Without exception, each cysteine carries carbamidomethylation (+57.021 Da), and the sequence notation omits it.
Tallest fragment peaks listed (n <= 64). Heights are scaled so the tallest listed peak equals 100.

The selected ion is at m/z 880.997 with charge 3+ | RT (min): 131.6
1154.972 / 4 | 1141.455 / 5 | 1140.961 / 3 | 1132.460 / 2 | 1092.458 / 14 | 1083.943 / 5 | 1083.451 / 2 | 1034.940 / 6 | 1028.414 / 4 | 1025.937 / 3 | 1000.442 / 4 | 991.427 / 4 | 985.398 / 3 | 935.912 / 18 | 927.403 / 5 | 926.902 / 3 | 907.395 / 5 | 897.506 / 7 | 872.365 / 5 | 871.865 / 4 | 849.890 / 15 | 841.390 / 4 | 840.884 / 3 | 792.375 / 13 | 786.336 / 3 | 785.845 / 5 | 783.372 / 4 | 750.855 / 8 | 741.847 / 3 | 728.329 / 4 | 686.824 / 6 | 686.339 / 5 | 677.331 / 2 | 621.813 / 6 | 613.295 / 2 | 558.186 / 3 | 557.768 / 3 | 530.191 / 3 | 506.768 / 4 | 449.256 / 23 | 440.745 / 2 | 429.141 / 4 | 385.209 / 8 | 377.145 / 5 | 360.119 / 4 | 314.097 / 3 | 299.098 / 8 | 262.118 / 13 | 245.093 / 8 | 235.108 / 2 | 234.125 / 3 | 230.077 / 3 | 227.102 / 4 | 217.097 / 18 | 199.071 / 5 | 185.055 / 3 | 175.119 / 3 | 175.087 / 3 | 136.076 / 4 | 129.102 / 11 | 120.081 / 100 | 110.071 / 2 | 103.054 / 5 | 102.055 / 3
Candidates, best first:
1. FNDS[Phospho]EGDDT[Phospho]EETEDYRQFRK (0.95)
Source protein: Bcl-2-associated transcription factor 1 (BCLAF1, Q9NYF8) | Measured neutral mass: 2639.969 Da | Order taken from the database: F1-N2, S4-T9, T12-E13, Y15-K20
Assigned peaks: 102.055: immonium E, 120.081: immonium F, 129.102: y1-H2O, 136.076: immonium Y, 230.077: int(ND), 234.125: a2, 245.093: b2-NH3, 262.118: b2, 360.119: b3-NH3, 377.145: b3, 440.745: y6-NH3(2+), 449.256: y6(2+), 506.768: y7(2+), 613.295: y9-NH3(2+), 621.813: y9(2+), 677.331: y10-H2O(2+), 686.339: y10(2+), 741.847: y11-H2O(2+), 750.855: y11(2+), 792.375: y12-H3PO4(2+), 849.890: y13-H3PO4(2+), 897.506: y6, 907.395: y14-H3PO4(2+), 935.912: y15-H3PO4(2+), 1000.442: y16-H3PO4(2+), 1141.455: y18-H3PO4(2+)

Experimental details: Species of origin: Homo sapiens. Sample details: health: multiple myeloma; strain: AMO-1; extract: phosphopeptide enrichment (Fe3+-IMAC). Enzymatic digestion was performed using trypsin. Instrument used: Q Exactive Plus. Fragmentation used: HCD.